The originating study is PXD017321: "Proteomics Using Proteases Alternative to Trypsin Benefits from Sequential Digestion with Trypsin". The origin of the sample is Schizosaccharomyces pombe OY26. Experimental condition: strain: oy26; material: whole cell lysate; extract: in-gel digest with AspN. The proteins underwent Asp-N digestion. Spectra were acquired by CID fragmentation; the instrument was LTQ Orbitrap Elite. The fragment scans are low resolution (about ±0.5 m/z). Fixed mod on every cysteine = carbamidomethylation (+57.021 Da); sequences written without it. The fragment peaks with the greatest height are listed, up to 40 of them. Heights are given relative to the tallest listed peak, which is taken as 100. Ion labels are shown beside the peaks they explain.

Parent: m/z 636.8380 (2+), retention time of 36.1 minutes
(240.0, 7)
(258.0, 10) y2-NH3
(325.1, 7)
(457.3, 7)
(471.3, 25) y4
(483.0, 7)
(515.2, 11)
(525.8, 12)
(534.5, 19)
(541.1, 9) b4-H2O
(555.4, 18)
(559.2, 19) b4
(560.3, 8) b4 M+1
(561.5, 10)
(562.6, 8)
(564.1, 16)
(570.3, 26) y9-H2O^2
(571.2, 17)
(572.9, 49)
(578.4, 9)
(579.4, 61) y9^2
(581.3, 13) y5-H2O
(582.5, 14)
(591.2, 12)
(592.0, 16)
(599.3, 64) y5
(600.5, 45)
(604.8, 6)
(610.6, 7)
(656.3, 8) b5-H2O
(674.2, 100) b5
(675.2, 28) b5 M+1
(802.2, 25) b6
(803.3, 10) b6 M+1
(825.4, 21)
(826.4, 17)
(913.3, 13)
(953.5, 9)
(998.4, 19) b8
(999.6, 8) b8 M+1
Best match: DRWTDKPVQK
Confidence: 99%
Molecular formula: C56H89N17O17; Calculated monoisotopic mass: 1271.6622 Da; Precursor error: -0.6 ppm; Explained intensity: 55%; Bond coverage: 5 of 9; Source protein: Fatty acid synthase subunit alpha (fas2, Q10289); Residues: 1220-1229; Taxon: Schizosaccharomyces pombe